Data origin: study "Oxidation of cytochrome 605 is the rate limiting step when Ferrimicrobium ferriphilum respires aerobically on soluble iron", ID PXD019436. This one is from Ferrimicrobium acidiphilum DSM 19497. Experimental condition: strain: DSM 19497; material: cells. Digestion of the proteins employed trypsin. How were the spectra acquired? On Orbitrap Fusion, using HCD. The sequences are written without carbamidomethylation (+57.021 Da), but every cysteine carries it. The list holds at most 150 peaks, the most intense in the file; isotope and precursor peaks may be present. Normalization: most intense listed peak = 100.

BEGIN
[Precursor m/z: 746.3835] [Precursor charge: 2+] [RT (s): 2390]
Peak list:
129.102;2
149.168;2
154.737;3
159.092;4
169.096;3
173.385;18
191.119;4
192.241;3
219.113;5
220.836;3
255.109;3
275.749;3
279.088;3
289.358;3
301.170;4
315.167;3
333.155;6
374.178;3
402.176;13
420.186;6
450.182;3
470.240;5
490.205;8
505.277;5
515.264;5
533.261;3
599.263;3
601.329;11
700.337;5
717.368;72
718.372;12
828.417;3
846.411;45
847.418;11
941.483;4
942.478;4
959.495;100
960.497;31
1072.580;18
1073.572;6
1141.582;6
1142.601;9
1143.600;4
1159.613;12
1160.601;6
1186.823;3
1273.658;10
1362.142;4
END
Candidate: FANSILEPLW(diox)NR
Chance of being right: 65%
Lower-ranked matches: FANSLLEPLW(diox)NR, 20%
I/L variants: identical fragment masses.
Observed mass: 1490.752 Da
Peak assignments (best match):
W immonium: 159.092
a2: 191.119
b2: 219.113
internal-NSI: 315.167
b3: 333.155
b4-H2O: 402.176
b4: 420.186
y3-NH3: 490.205
b5-H2O: 515.264
y5-NH3: 700.337
y5: 717.368
y5 isotope: 718.372
y6: 846.411
y6 isotope: 847.418
y7-H2O: 941.483
y7-H2O isotope: 942.478
y7: 959.495
y7 isotope: 960.497
y8: 1072.580
y9: 1159.613
y10: 1273.658